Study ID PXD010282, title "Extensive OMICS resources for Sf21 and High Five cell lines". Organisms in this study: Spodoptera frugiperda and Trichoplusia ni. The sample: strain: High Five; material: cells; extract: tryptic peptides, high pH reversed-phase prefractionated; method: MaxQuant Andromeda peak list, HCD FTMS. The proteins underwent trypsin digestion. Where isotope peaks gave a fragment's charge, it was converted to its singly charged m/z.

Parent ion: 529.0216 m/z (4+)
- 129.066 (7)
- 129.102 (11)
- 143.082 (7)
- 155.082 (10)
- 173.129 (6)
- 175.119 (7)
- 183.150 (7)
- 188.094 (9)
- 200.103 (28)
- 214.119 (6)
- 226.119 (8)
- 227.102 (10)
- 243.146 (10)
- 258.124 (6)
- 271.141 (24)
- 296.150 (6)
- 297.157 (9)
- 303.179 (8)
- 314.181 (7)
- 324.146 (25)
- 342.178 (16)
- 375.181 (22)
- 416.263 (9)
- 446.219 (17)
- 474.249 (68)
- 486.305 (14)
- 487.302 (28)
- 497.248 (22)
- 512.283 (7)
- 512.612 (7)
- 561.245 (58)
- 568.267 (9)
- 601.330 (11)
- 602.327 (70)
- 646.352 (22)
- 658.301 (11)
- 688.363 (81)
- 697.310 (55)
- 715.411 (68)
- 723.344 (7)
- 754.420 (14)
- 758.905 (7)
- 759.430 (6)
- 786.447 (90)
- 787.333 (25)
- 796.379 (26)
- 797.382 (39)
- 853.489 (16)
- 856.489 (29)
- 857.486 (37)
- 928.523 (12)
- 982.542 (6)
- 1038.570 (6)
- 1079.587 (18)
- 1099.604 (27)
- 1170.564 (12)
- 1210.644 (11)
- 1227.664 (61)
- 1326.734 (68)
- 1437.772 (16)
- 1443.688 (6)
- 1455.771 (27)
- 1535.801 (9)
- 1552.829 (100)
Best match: RAM(+15.99)ADPEVQQILRDPAMR (confident, 99%)
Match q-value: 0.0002
Neutral mass: 2112.057 Da
Stretches of unproven order: R1-M3, Q10-D14, P15-M17
Identified fragments: 175.119 (y1), 188.094 (b3++), 375.181 (b3), 446.219 (b4), 474.249 (y4), 497.248 (b5-CH4SO), 561.245 (b5), 658.301 (b6), 723.344 (b7-CH4SO), 787.333 (b7), 1099.604 (y9), 1210.644 (y10-NH3), 1227.664 (y10), 1326.734 (y11), 1437.772 (y12-H2O), 1455.771 (y12), 1535.801 (y13-NH3), 1552.829 (y13)